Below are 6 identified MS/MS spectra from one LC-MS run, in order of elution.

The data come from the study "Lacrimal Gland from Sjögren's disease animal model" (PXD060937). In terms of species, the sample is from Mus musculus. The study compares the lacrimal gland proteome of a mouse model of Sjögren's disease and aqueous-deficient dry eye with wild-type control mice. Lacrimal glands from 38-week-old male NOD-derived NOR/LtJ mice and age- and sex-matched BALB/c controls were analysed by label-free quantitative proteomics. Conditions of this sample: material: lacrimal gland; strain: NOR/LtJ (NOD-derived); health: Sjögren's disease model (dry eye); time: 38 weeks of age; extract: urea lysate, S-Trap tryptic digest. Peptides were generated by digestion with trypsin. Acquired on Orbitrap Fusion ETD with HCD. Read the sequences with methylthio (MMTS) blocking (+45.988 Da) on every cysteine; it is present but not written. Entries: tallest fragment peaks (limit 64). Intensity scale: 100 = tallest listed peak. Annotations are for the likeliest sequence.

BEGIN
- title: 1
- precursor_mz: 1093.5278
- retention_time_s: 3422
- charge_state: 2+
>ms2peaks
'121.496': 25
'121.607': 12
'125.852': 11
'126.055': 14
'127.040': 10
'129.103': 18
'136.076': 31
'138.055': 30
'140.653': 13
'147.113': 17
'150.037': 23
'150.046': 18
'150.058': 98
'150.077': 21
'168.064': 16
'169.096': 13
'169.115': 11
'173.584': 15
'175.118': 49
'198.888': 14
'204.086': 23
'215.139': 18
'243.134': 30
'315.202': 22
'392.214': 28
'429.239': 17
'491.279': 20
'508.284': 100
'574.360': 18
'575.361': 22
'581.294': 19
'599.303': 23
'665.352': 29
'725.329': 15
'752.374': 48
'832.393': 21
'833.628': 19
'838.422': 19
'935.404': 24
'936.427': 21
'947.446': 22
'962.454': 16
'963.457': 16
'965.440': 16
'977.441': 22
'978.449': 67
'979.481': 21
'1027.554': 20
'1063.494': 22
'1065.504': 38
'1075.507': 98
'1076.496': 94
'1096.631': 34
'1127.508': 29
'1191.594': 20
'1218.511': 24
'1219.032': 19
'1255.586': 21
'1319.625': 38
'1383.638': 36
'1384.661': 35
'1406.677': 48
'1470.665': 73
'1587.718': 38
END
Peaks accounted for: y1 +K at 147.113 | y4 +SSA at 392.214 | y5 +V at 491.279 | y7 +SS at 665.352 | y8 +S at 752.374 | y11 +EM[+15.9949]V at 1127.508 | y12 +Q at 1255.586 | y14 +GA at 1383.638 | y15 +S at 1470.665 | b2 +EL at 243.134 | b4 +VS at 429.239 | y1-H2O at 129.103 | y15-CH4SO at 1406.677 | y20-H2O^2 at 963.457 | b6-H2O at 599.303 | a2 at 215.139
Rank 1: ELVSSTVSGAQEM[+15.9949]VSSSVSSAK
Confidence: 99%
Chemical formula: C88H152N24O38S | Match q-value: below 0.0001

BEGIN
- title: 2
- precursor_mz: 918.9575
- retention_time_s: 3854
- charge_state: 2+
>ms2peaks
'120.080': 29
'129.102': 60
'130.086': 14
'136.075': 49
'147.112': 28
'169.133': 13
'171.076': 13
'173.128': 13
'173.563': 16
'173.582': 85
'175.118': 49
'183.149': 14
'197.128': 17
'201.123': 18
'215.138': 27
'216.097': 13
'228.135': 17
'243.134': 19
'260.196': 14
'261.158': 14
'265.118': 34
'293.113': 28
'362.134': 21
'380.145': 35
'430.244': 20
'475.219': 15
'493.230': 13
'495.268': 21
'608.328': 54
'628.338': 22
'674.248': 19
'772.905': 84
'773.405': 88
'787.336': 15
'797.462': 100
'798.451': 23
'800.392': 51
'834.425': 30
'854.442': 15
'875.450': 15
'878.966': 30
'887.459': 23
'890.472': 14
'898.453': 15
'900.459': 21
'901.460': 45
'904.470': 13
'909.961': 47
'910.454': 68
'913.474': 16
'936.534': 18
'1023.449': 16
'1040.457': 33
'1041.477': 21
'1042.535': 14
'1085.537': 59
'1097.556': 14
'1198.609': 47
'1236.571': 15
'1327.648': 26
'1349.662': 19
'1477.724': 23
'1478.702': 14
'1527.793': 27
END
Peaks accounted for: y1 +R at 175.118 | y7 at 797.462 | y10^2 +LCR at 608.328 | y13^2 +SLE at 772.905 | b2 +YE at 293.113 | b3 +S at 380.145 | b4 +L at 493.230 | b8 at 1040.457 | b10 +PV at 1236.571 | b11 +L at 1349.662 | b12 +Q at 1477.724 | y8-NH3 at 936.534 | y9-NH3 at 1085.537 | y10-NH3 at 1198.609 | y11-NH3 at 1327.648 | y13-NH3 at 1527.793 | b3-H2O at 362.134 | b4-H2O at 475.219 | a2 at 265.118 | parent-H2O^2 at 909.961 | parent-NH3^2 at 910.454 | internal PV-CO at 169.133 | internal SL-CO at 173.128 | internal PV at 197.128 | internal SL at 201.123 | internal LE-CO at 215.138 | internal LE at 243.134 | imm Y at 136.075 | y13^2 13C at 773.405
Rank 1: YESLELCRPVLQQGR
Confidence: 99%
Chemical formula: C78H129N23O24S2 | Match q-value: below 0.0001

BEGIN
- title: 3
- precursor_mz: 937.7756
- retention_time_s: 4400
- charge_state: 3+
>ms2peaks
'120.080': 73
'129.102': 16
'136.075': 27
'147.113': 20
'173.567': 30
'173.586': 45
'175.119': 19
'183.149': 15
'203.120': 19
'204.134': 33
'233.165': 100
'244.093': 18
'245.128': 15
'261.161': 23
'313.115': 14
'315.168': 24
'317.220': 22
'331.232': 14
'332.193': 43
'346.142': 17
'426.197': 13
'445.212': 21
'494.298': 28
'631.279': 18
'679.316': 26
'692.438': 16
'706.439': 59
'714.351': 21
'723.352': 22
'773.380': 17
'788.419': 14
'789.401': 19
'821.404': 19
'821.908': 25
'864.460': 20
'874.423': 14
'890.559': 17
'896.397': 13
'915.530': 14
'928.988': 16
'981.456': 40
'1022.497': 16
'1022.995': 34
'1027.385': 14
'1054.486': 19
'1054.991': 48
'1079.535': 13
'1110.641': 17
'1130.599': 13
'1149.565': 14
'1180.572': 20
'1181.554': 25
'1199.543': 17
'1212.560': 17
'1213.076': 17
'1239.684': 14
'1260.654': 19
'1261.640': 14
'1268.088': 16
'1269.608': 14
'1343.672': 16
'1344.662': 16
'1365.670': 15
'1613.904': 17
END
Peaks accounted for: y1 +K at 147.113 | y2 +G at 204.134 | y3 +Q at 332.193 | y8 at 915.530 | y11 +TED at 1260.654 | y14^2 +PHM[+15.9949] at 821.404 | y18^2 at 1054.486 | b2 +FI at 261.161 | y1-H2O at 129.102 | y3-NH3 at 315.168 | y14-CH4SO^2 at 789.401 | a2 at 233.165 | imm F at 120.080 | y14^2 13C at 821.908
Rank 1: FIQDSIFGLCPHM[+15.9949]TEDNKDLIQGK
Confidence: 90%
Chemical formula: C122H191N31O39S3 | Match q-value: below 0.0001

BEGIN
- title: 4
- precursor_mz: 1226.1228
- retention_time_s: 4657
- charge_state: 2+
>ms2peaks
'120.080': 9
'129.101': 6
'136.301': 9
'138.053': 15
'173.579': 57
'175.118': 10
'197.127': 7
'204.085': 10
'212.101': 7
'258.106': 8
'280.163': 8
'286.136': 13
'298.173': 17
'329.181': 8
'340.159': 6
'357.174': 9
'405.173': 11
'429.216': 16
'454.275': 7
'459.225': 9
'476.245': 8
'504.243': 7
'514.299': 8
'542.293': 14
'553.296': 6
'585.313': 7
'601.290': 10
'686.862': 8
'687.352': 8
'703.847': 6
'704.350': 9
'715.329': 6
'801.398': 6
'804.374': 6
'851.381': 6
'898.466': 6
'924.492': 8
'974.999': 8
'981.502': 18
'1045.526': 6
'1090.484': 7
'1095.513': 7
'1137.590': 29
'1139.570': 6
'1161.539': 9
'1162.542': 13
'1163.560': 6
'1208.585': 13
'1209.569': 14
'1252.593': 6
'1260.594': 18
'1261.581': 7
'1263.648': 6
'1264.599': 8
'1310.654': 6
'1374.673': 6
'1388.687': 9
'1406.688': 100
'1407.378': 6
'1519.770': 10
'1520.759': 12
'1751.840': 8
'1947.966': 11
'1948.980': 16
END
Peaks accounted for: y4 at 454.275 | y5 +M at 585.313 | y8 +PEL at 924.492 | y9 +G at 981.502 | y11 +GV at 1137.590 | y14 +PGD at 1406.688 | y14^2 at 703.847 | y15 +L at 1519.770 | y17 +TM at 1751.840 | y19 +PV at 1947.966 | b3 +VEG at 286.136 | b4 +A at 357.174 | b5 +F at 504.243 | b6 +P at 601.290 | b8 +VT at 801.398 | b10 +ML at 1045.526 | y1-H2O at 129.101 | y14-H2O at 1388.687 | a5 at 476.245 | internal EGA at 258.106 | internal PVT-H2O at 280.163 | internal PVT at 298.173 | internal EGAF at 405.173 | internal PVTML at 542.293 | imm F at 120.080 | y14^2 13C at 704.350 | y19 13C at 1948.980
Rank 1: VEGAFPVTMLPGDGVGPELMHAVK
Confidence: 99%
Chemical formula: C110H175N27O32S2 | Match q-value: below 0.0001

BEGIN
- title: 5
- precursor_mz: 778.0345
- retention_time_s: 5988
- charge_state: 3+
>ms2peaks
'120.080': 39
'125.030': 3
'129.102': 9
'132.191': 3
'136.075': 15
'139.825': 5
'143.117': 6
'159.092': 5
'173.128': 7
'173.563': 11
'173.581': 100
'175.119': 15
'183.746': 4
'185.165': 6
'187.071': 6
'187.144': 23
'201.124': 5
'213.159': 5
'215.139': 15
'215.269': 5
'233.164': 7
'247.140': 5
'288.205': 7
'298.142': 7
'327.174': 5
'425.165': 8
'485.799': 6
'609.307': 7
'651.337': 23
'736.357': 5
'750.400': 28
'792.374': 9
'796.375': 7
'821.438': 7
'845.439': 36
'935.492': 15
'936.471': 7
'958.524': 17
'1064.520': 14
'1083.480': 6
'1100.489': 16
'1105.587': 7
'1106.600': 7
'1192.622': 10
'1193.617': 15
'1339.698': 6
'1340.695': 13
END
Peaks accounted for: y1 +R at 175.119 | y3 +CT at 425.165 | y5 +LL at 651.337 | y6 +V at 750.400 | y7 +A at 821.438 | y8 +N at 935.492 | y9 +E at 1064.520 | b6 at 736.357 | b9 +SYN at 1100.489 | b9-NH3 at 1083.480 | internal PAE at 298.142 | imm F at 120.080 | imm Y at 136.075
Rank 1: FPVFNMSYNPAENAVLLCTR
Confidence: 90%
Chemical formula: C104H158N26O29S3 | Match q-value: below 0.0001

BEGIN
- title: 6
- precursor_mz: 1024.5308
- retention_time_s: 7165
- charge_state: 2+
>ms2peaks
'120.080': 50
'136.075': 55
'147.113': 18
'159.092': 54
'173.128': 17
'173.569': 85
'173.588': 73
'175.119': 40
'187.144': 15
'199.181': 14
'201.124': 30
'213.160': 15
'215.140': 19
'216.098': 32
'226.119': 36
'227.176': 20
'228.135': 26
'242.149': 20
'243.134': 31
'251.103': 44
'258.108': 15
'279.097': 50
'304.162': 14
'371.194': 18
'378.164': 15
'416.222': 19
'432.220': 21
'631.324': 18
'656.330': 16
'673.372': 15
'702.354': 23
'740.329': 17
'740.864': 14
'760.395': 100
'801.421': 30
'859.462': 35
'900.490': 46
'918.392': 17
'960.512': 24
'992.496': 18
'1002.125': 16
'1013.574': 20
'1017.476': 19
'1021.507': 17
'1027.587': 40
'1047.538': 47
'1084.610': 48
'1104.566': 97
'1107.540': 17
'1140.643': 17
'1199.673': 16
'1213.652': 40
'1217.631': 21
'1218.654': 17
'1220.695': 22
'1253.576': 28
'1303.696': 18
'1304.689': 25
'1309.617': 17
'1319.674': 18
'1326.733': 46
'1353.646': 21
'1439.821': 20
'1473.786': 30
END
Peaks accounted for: y1 +R at 175.119 | y2 +E at 304.162 | y3 +Q at 432.220 | y6 +SQL at 760.395 | y7 +V at 859.462 | y8 +T at 960.512 | y9 +S at 1047.538 | y10 +G at 1104.566 | y5-NH3 at 656.330 | internal AAD at 258.108 | internal LQE at 371.194
Rank 1: RSKTAADTLGSTVSQLQER
Confidence: 90%
Chemical formula: C83H146N28O32 | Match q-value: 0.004